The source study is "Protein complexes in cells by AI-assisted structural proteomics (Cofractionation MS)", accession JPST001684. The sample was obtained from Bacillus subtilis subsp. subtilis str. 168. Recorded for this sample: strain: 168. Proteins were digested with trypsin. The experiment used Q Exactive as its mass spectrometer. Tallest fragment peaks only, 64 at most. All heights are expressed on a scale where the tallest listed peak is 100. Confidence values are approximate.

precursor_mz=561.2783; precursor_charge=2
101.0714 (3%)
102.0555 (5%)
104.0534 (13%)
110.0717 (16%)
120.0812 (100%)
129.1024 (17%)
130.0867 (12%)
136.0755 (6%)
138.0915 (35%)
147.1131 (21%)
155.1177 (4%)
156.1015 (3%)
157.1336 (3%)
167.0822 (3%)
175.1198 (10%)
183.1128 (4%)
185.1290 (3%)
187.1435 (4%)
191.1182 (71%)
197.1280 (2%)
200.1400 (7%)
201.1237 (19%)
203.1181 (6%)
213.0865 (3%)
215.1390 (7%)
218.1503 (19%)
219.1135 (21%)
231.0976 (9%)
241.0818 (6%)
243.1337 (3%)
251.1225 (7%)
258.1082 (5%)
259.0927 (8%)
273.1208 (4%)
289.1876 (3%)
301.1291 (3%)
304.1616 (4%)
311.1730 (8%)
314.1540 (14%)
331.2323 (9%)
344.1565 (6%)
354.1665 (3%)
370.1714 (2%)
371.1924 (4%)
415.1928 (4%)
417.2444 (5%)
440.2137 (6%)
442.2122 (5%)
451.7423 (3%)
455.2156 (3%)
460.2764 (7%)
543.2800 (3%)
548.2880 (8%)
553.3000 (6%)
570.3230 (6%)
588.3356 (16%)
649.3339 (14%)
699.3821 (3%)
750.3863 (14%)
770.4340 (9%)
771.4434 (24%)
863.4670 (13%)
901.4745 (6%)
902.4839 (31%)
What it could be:
- EELTTMIER: 99%
Modifications: none; Calculated monoisotopic mass: 1120.5434 Da; Cleavages seen: 7 of 8; Taxon: Bacillus subtilis; Stretches of unproven order: none
Assignments: 175.12: y1 | 304.16: y2 | 417.24: y3 | 548.29: y4 | 649.33: y5 | 750.39: y6 | 863.47: y7 | 259.09: b2 | 241.08: b2-H2O | 354.17: b3-H2O | 455.22: b4-H2O | 102.06: a1 | 231.10: a2 | 104.05: immonium M